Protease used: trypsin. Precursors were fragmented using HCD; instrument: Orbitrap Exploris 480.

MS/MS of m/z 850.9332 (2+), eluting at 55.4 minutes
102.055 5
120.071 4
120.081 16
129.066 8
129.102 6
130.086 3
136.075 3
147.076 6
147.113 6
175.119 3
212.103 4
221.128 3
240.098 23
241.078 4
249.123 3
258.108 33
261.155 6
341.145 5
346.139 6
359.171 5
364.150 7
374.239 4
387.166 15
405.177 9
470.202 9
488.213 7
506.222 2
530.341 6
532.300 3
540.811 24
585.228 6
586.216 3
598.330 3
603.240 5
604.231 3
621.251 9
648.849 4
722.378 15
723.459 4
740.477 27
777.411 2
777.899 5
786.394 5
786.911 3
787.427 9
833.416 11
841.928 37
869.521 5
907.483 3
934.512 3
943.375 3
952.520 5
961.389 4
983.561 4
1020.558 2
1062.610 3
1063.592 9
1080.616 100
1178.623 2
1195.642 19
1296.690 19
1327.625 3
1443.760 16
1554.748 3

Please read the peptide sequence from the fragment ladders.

For the precursor at m/z 850.9332 in charge state 2+, the neutral mass is 1699.852 Da.

Reading the y ions from the C-terminus, with water plus a proton (19.018) as the start:
y1 147.113: +128.095 = K
y2 261.155: +114.042 = N
y3 374.239: +113.084 = L/I
y4 530.341: +156.102 = R
y6 740.477: +210.136 = a gap that could be L/I + P
y7 869.521: +129.044 = E
y8 983.561: +114.040 = N
y9 1080.616: +97.055 = P
y10 1195.642: +115.026 = D
y11 1296.690: +101.048 = T
y12 1443.760: +147.070 = F
Subtract the last y ion from the whole peptide (MH+): 257.10 = a gap that could be A + W, or C(+57.02) + P, or E + Q

b-ion ladder, read starting at the N-terminus, from a single proton (1.007):
b2 258.108: +257.101 = a gap that could be A + W, or C(+57.02) + P, or E + Q
b3 405.177: +147.069 = F
b4 506.222: +101.045 = T
b5 621.251: +115.029 = D
b(n) 961.389: +340.138 = unidentified residues
b(n) 1327.625: +366.236 = unidentified residues
b(n) 1554.748: +227.123 = a gap that could be A + R, or L/I + N, or Q + V
From the final b ion to the whole peptide (MH+ minus water): 128.10 = K

Sequence with mass gaps: <gap 257.101>FTDPNE<gap 210.136>RLNK. L stands for leucine or isoleucine, which have the same mass.

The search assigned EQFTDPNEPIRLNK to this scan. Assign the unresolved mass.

The gap of 257.101 is EQ, calculated 257.101.
The gap of 210.136 is PI, calculated 210.137.
The peptide's calculated mass is 1699.853 Da.

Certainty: 99%
Annotated peaks:
1080.62,y9
841.93,parent-H2O(2+)
258.11,b2
740.48,y6
540.81,y9(2+)
240.10,b2-H2O
1296.69,y11
1195.64,y10
1443.76,y12
120.08,F immonium
722.38,y12(2+)
387.17,b3-H2O
1063.59,y9-NH3
405.18,b3
621.25,b5
488.21,b4-H2O
364.15,int(FTD)
346.14,int(FTD-H2O)
129.10,y1-H2O
530.34,y4
147.11,y1
261.16,y2
603.24,b5-H2O
869.52,y7
341.15,int(PNE)
777.90,y13-NH3(2+)
102.06,a1
961.39,b8
212.10,int(PN)
983.56,y8
648.85,y11(2+)
374.24,y3
532.30,y9-NH3(2+)
221.13,int(FT-CO)
249.12,int(FT)
598.33,y10(2+)
943.38,b8-H2O
130.09,y1-NH3
1327.63,b11
1062.61,y9-H2O
1554.75,b13
1178.62,y10-NH3
777.41,y13-H2O(2+)
506.22,b4